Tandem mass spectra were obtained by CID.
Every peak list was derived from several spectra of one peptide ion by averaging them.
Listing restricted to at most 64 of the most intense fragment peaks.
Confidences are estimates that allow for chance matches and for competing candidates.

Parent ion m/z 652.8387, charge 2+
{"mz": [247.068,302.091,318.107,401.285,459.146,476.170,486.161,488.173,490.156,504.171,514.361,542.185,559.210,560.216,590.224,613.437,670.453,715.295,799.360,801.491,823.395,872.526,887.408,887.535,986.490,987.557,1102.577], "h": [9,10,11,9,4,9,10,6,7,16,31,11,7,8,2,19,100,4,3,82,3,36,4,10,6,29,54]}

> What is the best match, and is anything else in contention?
1. AMDDAMGVLLLR (prob. 0.99)

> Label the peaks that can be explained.
670.453 y6, 801.491 y7, 1102.577 y10, 872.526 y8, 514.361 y4, 987.557 y9, 613.437 y5, 504.171 b5, 318.107 b3, 302.091 internal-DDA, 486.161 b5-H2O, 476.170 a5, 401.285 y3, 247.068 internal-MD